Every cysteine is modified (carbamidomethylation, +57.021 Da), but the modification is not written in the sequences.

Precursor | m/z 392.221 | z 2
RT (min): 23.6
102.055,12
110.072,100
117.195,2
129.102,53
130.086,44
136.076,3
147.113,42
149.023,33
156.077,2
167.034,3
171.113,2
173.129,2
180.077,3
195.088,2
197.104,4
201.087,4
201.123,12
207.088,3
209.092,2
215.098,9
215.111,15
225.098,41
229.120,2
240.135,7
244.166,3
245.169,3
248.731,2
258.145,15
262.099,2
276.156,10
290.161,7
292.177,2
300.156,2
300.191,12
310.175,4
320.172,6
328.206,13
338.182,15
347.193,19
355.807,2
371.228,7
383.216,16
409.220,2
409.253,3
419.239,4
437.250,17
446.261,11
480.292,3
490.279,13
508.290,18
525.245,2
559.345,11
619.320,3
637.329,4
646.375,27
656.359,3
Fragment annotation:
m/z 147.113: y1
m/z 276.156: y2
m/z 347.193: y3
m/z 446.261: y4
m/z 559.345: y5
m/z 646.375: y6
m/z 225.098: b2
m/z 338.182: b3
m/z 437.250: b4
m/z 508.290: b5
m/z 637.329: b6
m/z 129.102: y1-H2O
m/z 130.086: y1-NH3
m/z 258.145: y2-H2O
m/z 207.088: b2-H2O
m/z 320.172: b3-H2O
m/z 419.239: b4-H2O
m/z 490.279: b5-H2O
m/z 619.320: b6-H2O
m/z 197.104: a2
m/z 409.253: a4
m/z 480.292: a5
m/z 383.216: p-H2O++
m/z 171.113: internal VA
m/z 173.129: internal SI-CO
m/z 201.087: internal AE
m/z 201.123: internal SI
m/z 300.156: internal VAE
m/z 300.191: internal SIV
m/z 371.228: internal SIVA
m/z 102.055: immonium E
m/z 110.072: immonium H
Best candidate: HSIVAEK
Assignment confidence: high, 99%
Modifications: none
Molecular formula: C34H58N10O11
Bond coverage: 6 of 6
Protein match: Single-stranded DNA-binding protein (ssb, B9L5W8)
Residues whose order the peaks leave open: none

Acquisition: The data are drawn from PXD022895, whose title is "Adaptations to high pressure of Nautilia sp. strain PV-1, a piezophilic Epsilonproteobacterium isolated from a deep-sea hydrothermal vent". The origin of the sample is Nautilia sp. PV-1. Recorded for this sample: strain: PV-1; material: cells; genome: NZ_CP026530. Protease used: trypsin. Spectra from Q Exactive HF.